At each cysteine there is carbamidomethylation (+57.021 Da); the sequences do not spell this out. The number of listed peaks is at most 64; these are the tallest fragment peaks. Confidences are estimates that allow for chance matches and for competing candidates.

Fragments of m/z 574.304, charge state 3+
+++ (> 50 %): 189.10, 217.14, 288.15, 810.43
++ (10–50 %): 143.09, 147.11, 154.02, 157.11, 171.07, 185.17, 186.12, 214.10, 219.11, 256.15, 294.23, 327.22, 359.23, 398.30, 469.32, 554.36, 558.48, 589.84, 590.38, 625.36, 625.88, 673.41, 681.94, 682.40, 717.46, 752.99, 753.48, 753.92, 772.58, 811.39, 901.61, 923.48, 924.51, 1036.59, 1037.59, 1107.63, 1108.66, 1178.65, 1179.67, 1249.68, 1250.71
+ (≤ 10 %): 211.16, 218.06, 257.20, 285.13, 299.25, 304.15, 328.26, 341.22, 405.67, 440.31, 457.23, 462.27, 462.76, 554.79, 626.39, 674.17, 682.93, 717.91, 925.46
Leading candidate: SEAALAAAIIHSEYFK, probability 99%
Elemental formula: C79H121N19O24; Matched intensity: 62%; Backbone bonds with an ion: 13 of 15; Protein's organism: Nitrosopumilus maritimus; Residues whose order the peaks leave open: S1-E2, S12-E13
Fragment ions:
217.14	b2
189.10	a2
810.43	y6
288.15	b3
923.48	y7
625.36	y11^2
1107.63	y9
1036.59	y8
673.41	y5
924.51	y7 13C
752.99	y14^2
1178.65	y10
681.94	y12^2
811.39	y6 13C
1249.68	y11
589.84	y10^2
1108.66	y9 13C
1179.67	y10 13C
359.23	b4
1037.59	y8 13C
1250.71	y11 13C
554.36	y9^2
294.23	y2
717.46	y13^2
147.11	y1
457.23	y3
341.22	b4-H2O
440.31	y3-NH3
462.27	y7^2

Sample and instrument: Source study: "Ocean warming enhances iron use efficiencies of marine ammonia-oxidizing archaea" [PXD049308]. Taxonomy: Nitrosopumilus maritimus SCM1. Conditions of this sample: strain: SCM1; material: whole cells; medium: trace metal clean medium with 1 mM ammonia. Digestion of the proteins employed trypsin. Acquisition was done on Orbitrap Fusion. Fragment masses are of low resolution, good to about 0.5 m/z.